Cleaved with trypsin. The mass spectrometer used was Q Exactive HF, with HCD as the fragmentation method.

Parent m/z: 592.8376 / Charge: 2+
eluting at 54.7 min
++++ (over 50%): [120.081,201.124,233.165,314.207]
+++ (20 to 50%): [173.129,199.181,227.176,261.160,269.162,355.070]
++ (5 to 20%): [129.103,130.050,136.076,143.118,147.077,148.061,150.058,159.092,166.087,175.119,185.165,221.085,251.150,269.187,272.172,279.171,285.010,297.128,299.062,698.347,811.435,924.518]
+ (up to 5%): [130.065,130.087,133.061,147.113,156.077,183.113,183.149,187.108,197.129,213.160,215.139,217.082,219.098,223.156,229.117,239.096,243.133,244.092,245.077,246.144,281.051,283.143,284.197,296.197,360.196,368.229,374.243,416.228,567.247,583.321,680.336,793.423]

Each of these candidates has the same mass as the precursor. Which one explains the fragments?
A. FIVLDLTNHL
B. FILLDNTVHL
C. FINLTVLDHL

(B)
Ion matches (b and y): 3 for A, 8 for B and 3 for C.

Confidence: confident
Annotated peaks:
y2	269.162
y3	368.229
y5	583.321
y6	698.347
y7	811.435
y8	924.518
b2	261.160
b3	374.243
y2-H2O	251.150
y6-H2O	680.336
y7-H2O	793.423
a2	233.165
imm. F	120.081